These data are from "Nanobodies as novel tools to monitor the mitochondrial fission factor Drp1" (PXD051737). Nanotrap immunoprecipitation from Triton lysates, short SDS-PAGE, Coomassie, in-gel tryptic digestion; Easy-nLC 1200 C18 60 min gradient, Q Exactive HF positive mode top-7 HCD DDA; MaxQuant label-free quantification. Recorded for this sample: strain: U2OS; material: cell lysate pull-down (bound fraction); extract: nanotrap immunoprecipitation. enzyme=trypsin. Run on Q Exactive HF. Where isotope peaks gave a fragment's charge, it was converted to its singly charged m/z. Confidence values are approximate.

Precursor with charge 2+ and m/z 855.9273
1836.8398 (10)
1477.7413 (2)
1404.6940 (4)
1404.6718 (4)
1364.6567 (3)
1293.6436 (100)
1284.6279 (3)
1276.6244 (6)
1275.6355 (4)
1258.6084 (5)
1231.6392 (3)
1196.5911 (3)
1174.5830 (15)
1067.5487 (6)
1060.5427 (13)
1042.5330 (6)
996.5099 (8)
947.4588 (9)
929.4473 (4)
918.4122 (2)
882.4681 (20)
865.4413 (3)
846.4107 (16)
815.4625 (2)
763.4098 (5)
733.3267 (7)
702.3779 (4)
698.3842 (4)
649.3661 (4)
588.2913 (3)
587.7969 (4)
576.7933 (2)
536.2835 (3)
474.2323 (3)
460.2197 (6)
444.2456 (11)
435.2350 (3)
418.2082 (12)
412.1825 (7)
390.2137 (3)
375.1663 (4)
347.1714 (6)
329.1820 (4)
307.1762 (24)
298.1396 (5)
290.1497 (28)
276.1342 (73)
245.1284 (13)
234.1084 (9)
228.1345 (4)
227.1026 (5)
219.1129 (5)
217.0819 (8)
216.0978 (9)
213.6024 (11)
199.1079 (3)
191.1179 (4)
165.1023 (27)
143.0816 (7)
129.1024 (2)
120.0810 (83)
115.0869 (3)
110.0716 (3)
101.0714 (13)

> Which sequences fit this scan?
AAFQPEANPSHLTLNT
Confidence: 0.99
Alternatives: none

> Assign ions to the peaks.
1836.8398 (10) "none"
1477.7413 (2) "b14"
1404.6940 (4) "none"
1404.6718 (4) "y13-NH3"
1364.6567 (3) "b13"
1293.6436 (100) "y12"
1284.6279 (3) "none"
1276.6244 (6) "y12-NH3"
1275.6355 (4) "y12-H2O"
1258.6084 (5) "none"
1231.6392 (3) "none"
1196.5911 (3) "y11"
1174.5830 (15) "none"
1067.5487 (6) "y10"
1060.5427 (13) "none"
1042.5330 (6) "none"
996.5099 (8) "y9"
947.4588 (9) "none"
929.4473 (4) "none"
918.4122 (2) "none"
882.4681 (20) "y8"
865.4413 (3) "y8-NH3"
846.4107 (16) "none"
815.4625 (2) "none"
763.4098 (5) "none"
733.3267 (7) "none"
702.3779 (4) "none"
698.3842 (4) "y6"
649.3661 (4) "internal PSHLTL"
588.2913 (3) "none"
587.7969 (4) "none"
576.7933 (2) "none"
536.2835 (3) "internal PSHLT"
474.2323 (3) "none"
460.2197 (6) "none"
444.2456 (11) "none"
435.2350 (3) "internal PSHL"
418.2082 (12) "b4"
412.1825 (7) "internal PEAN"
390.2137 (3) "a4"
375.1663 (4) "none"
347.1714 (6) "internal AFQ"
329.1820 (4) "y3-H2O"
307.1762 (24) "none"
298.1396 (5) "internal PEA"
290.1497 (28) "b3"
276.1342 (73) "internal FQ"
245.1284 (13) "none"
234.1084 (9) "y2"
228.1345 (4) "internal LN"
227.1026 (5) "internal PE"
219.1129 (5) "internal AF"
217.0819 (8) "y2-NH3"
216.0978 (9) "y2-H2O"
213.6024 (11) "none"
199.1079 (3) "internal PE-CO"
191.1179 (4) "internal AF-CO"
165.1023 (27) "none"
143.0816 (7) "b2"
129.1024 (2) "none"
120.0810 (83) "immonium F"
115.0869 (3) "a2"
110.0716 (3) "immonium H"
101.0714 (13) "immonium Q"